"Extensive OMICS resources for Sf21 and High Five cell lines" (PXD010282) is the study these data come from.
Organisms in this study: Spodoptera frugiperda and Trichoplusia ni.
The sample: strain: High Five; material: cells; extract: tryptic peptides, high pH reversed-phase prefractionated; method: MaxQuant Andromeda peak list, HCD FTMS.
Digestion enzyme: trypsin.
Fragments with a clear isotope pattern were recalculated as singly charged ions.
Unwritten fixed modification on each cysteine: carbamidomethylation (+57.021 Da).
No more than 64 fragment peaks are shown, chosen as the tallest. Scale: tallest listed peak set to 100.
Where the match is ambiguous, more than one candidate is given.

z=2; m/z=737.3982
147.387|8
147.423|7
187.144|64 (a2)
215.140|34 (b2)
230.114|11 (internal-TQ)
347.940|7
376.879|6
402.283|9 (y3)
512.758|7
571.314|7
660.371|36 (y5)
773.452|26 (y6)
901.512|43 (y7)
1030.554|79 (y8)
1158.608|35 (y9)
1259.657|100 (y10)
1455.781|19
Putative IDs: {"TLTQEQIEEVRK": "99%"}
Mass error: -1.1 ppm
Intensity explained: 88%
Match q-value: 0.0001
From protein: CCAAT/enhancer-binding protein zeta (LOC113505118, A0A7E5WRN4)
Location: 64-75
Protein's organism: Trichoplusia ni
Neutral mass: 1472.782 Da
Residues whose order the peaks leave open: T1-L2, V10-K12